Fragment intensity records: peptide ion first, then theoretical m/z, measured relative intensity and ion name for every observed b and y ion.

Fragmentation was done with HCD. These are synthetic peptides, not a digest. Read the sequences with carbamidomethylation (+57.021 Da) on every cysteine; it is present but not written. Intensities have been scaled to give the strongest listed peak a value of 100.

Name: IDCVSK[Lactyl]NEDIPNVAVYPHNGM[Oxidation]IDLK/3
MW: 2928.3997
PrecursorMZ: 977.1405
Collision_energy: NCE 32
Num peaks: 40
147.113 26 y1
229.118 49 b2
260.197 55 y2
375.224 13 y3
472.237 43 y8++
488.217 10 b4
509.729 2 b8++
520.763 23 y9++
575.249 1 b5
602.295 10 y10++
623.785 17 b10++
635.343 3 y5
651.829 2 y11++
687.348 4 y12++
692.365 2 y6
736.882 8 y13++
775.365 5 b6
778.867 4 b13++
793.903 3 y14++
806.408 12 y7
842.430 100 y15++
863.919 2 b15++
889.408 1 b7
898.972 7 y16++
943.467 9 y8
1018.451 12 b8
1021.007 3 y18++
1040.519 84 y9
1078.028 2 y19++
1178.086 5 y20++
1203.583 39 y10
1221.602 4 y21++
1302.651 18 y11
1343.615 1 b11
1373.688 18 y12
1392.154 1 b24++
1556.726 1 b13
1586.800 2 y14
1683.852 21 y15
1911.963 1 y17

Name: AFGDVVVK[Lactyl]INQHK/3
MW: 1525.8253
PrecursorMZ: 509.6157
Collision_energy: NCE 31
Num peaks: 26
147.113 56 y1
219.113 55 b2
263.640 1 y4++
276.134 7 b3
284.172 28 y2
320.182 2 y5++
412.230 11 y3
420.240 13 y6++
469.775 41 y7++
490.230 4 b5
519.309 45 y8++
526.273 51 y4
558.308 2 b10++
568.843 16 y9++
589.298 2 b6
622.338 7 b11++
626.356 7 y10++
639.357 63 y5
654.867 67 y11++
688.366 1 b7
728.401 9 y12++
839.473 100 y6
938.542 89 y7
1037.610 32 y8
1136.679 2 y9
1251.706 1 y10

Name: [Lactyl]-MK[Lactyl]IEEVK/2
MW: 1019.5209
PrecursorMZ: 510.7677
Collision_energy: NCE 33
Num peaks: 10
147.113 39 y1
204.069 12 b1
246.181 42 y2
375.224 17 y3
404.185 44 b2
409.237 9 y6++
504.266 49 y4
517.269 3 b3
617.350 100 y5
817.467 53 y6

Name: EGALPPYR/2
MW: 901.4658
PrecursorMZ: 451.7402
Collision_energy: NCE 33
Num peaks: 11
175.119 11 y1
187.071 12 b2
258.108 16 b3
266.648 22 y4++
338.182 3 y2
371.193 1 b4
435.235 24 y3
532.288 100 y4
645.372 7 y5
716.409 4 y6
773.430 3 y7

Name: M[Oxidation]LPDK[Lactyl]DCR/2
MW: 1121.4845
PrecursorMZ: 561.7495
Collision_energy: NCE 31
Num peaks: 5
175.119 100 y1
261.127 49 b2
358.180 6 b3
473.206 1 b4
673.323 1 b5

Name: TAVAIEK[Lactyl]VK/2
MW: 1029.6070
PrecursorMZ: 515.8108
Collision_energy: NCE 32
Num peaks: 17
147.113 35 y1
173.092 100 b2
246.181 11 y2
272.160 26 b3
343.198 12 b4
344.716 4 y5++
380.234 1 y6++
429.768 4 y7++
446.297 13 y3
456.282 1 b5
575.340 36 y4
688.424 58 y5
759.461 76 y6
785.440 1 b7
858.529 47 y7
884.509 1 b8
929.567 5 y8

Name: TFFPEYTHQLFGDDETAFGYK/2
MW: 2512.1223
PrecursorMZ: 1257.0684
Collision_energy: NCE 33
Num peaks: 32
147.113 37 y1
249.123 100 b2
310.176 38 y2
367.198 85 y3
396.192 16 b3
514.266 79 y4
585.303 30 y5
622.287 6 b5
686.351 31 y6
792.362 5 b13++
814.373 16 y14++
815.393 23 y7
886.398 6 b7
914.397 7 b15++
930.420 26 y8
946.429 8 y16++
1023.457 14 b8
1045.447 11 y9
1059.476 46 y18++
1102.469 35 y10
1102.484 35 b19++
1133.010 10 y19++
1151.516 21 b9
1249.537 55 y11
1264.600 21 b10
1362.621 49 y12
1411.668 12 b11
1490.680 12 y13
1583.717 6 b13
1627.739 28 y14
1728.786 11 y15
1891.850 7 y16

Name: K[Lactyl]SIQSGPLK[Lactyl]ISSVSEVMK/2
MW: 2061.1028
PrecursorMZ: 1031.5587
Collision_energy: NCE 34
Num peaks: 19
147.113 50 y1
278.153 33 y2
288.155 82 b2
377.222 21 y3
401.239 88 b3
529.298 21 b4
593.296 58 y5
692.365 14 y6
695.387 10 y12++
779.397 30 y7
866.429 100 y8
883.488 16 b8
931.501 12 y17++
979.513 80 y9
1179.629 46 y10
1389.766 54 y12
1446.787 47 y13
1533.819 67 y14
1661.878 12 y15

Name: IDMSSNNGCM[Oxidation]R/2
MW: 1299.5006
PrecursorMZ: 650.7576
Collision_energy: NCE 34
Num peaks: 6
175.119 21 y1
229.118 100 b2
322.154 6 y2
360.159 7 b3
447.191 5 b4
539.206 16 y4

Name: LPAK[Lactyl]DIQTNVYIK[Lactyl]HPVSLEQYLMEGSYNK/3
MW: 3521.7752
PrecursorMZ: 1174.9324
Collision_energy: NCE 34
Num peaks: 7
211.144 65 b2
261.156 73 y2
568.273 69 y5
597.324 100 b5
697.315 54 y6
828.356 64 y7
1152.626 60 b10

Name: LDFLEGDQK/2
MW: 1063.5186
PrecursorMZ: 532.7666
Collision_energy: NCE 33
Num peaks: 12
147.113 13 y1
229.118 68 b2
275.171 47 y2
376.187 31 b3
390.198 12 y3
418.711 4 y7++
447.220 59 y4
489.271 2 b4
576.262 100 y5
689.346 72 y6
836.415 85 y7
951.442 65 y8

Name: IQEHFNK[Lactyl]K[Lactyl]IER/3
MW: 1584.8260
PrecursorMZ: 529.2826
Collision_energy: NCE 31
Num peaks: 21
175.119 100 y1
209.126 5 y3++
242.150 12 b2
304.162 28 y2
309.184 4 y4++
371.193 5 b3
417.246 51 y3
485.243 2 b7++
508.251 6 b4
608.328 21 y8++
617.362 27 y4
655.320 12 b5
672.849 20 y9++
736.878 15 y10++
769.363 6 b6
817.478 17 y5
931.521 16 y6
969.479 7 b7
1078.589 21 y7
1169.595 2 b8
1215.648 1 y8